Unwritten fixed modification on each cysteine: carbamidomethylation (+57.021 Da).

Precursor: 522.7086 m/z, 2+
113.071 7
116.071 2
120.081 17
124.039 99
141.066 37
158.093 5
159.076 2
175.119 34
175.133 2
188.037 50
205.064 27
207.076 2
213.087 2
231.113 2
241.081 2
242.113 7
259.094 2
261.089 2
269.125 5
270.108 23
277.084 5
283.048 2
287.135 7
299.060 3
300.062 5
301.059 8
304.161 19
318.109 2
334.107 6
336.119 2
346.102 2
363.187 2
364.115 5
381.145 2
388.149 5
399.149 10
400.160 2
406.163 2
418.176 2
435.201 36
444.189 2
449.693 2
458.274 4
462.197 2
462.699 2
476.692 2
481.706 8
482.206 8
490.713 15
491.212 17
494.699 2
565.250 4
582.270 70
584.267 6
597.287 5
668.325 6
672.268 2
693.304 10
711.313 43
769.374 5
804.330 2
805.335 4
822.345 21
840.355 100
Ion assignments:
ion	m/z
y1	175.12
y2	304.16
y3	435.20
y4	582.27
y5	711.31
y6	840.36
b2	205.06
b3	334.11
y1-NH3	158.09
y2-NH3	287.14
y3-NH3	418.18
y5-H2O	693.30
y6-H2O	822.35
b2-CH4SO	141.07
b3-CH4SO	270.11
b4-CH4SO	399.15
p-CH4SO++	490.71
internal-EE-H2O	241.08
internal-EE	259.09
internal-ME	261.09
internal-M(+15.99)E	277.08
internal-EEF-H2O	388.15
internal-EEF	406.16
F immonium	120.08
p-CH4SO++ isotope	491.21
Best match: GM(+15.99)EEFMER (prob. 99%)
Modified residues: oxidation on M2; Formula: C42H65N11O16S2; Mass error: -2.5 ppm; Matched intensity: 65%; Backbone bonds with an ion: 6 of 7; Precursor neutral mass: 1043.403 Da

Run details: The analysed material came from Homo sapiens. The enzyme used for digestion was trypsin. How were the ions fragmented? By HCD.